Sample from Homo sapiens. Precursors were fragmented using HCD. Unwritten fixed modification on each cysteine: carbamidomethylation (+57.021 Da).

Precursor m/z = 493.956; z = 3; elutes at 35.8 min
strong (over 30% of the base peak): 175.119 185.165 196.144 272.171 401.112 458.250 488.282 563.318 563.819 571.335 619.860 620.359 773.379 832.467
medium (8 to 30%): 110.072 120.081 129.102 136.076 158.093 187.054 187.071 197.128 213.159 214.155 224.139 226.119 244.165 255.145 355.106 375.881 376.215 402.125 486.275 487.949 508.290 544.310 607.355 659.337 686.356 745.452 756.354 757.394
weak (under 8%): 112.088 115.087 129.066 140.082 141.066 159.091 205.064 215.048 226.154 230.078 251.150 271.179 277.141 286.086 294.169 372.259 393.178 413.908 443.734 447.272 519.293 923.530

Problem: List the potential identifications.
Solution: QLLHRPQVGYIR
Conf.: 99%

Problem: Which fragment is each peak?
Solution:
175.119	y1
563.819	y9++ isotope
619.860	y10++
832.467	y7
488.282	parent-NH3+++
563.318	y9++
224.139	b2-H2O
508.290	y4
487.949	parent-H2O+++
136.076	imm(Y)
110.072	imm(H)
214.155	a2
375.881	y9+++
607.355	y5
486.275	y8-NH3++
745.452	b6
158.093	y1-NH3
112.088	imm(R-NH3)
271.179	y2-NH3